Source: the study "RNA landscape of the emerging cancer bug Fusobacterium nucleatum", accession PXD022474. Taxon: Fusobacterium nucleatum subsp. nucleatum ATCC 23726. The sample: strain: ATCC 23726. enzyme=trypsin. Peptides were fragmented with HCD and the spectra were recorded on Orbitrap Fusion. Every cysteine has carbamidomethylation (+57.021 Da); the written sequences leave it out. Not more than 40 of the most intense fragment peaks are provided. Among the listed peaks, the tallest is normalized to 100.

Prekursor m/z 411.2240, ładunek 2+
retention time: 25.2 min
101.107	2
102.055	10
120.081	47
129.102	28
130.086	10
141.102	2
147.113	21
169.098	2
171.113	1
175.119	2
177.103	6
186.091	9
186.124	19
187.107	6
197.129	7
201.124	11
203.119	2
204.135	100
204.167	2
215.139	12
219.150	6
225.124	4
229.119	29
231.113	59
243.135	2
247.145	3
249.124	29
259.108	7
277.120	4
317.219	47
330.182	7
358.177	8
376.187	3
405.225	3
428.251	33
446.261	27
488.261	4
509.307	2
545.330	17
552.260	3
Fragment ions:
147.113  y1
204.135  y2
317.219  y3
446.261  y4
545.330  y5
277.120  b2
376.187  b3
129.102  y1-H2O
130.086  y1-NH3
186.124  y2-H2O
187.107  y2-NH3
428.251  y4-H2O
259.108  b2-H2O
358.177  b3-H2O
102.055  a1
249.124  a2
171.113  int(IG)
201.124  int(VE-CO)
215.139  int(EI-CO)
219.150  int(FV-CO)
225.124  int(EI-H2O)
229.119  int(VE)
243.135  int(EI)
247.145  int(FV)
101.107  imm K
120.081  imm F
First choice: EFVEIGK (0.99)
Error: +0.5 ppm
Intensity explained: 81%
Bond coverage: 5 of 6
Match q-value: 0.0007
Protein's organism: Fusobacterium nucleatum
Measured neutral mass: 820.433 Da